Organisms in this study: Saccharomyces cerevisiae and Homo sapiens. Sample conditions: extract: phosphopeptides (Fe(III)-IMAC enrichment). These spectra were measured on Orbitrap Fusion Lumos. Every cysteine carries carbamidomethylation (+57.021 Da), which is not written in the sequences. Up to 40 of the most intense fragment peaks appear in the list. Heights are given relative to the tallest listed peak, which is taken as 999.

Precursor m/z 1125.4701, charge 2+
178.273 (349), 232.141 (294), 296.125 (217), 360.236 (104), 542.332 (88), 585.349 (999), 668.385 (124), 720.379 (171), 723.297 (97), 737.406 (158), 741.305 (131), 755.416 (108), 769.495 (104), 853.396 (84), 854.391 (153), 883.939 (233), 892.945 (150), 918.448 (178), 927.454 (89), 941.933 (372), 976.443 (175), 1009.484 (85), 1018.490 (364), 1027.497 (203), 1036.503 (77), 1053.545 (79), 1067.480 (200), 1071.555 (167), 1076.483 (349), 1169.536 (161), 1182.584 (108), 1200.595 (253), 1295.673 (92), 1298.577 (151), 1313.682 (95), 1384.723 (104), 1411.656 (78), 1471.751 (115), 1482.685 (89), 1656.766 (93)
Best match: AES[+79.9663]PESSAIESTQST[+79.9663]PQKGR
Confidence: 95%
Lower-ranked matches: AES[+79.9663]PESSAIESTQS[+79.9663]TPQKGR (5%)
Modifications: phosphorylation on S3 and phosphorylation on T15; Molecular formula: C84H142N26O42P2; Monoisotopic mass: 2248.9250 Da; Precursor mass error: +0.3 ppm; Cleavages seen: 10 of 19; Measured neutral mass: 2248.926 Da; Residues whose order the peaks leave open: A1-S3, P4-E5, S11-Q13, S14-T15, P16-Q17, G19-R20
Assignments under the best match:
178.273 349 ?
232.141 294 y2
296.125 217 ?
360.236 104 y3
542.332 88 ?
585.349 999 y5
668.385 124 y6-H3PO4
720.379 171 ?
723.297 97 ?
737.406 158 ?
741.305 131 b8-H3PO4
755.416 108 y7-H3PO4
769.495 104 ?
853.396 84 y7
854.391 153 b9-H3PO4
883.939 233 ?
892.945 150 y17-H3PO4^2
918.448 178 ?
927.454 89 ?
941.933 372 y17^2
976.443 175 y18-H3PO4^2
1009.484 85 ?
1018.490 364 ?
1027.497 203 ?
1036.503 77 ?
1053.545 79 ?
1067.480 200 ?
1071.555 167 y10-H3PO4
1076.483 349 precursor-H3PO4^2
1169.536 161 y10
1182.584 108 ?
1200.595 253 y11-H3PO4
1295.673 92 ?
1298.577 151 y11
1313.682 95 y12-H3PO4
1384.723 104 y13-H3PO4
1411.656 78 y12
1471.751 115 y14-H3PO4
1482.685 89 y13
1656.766 93 y15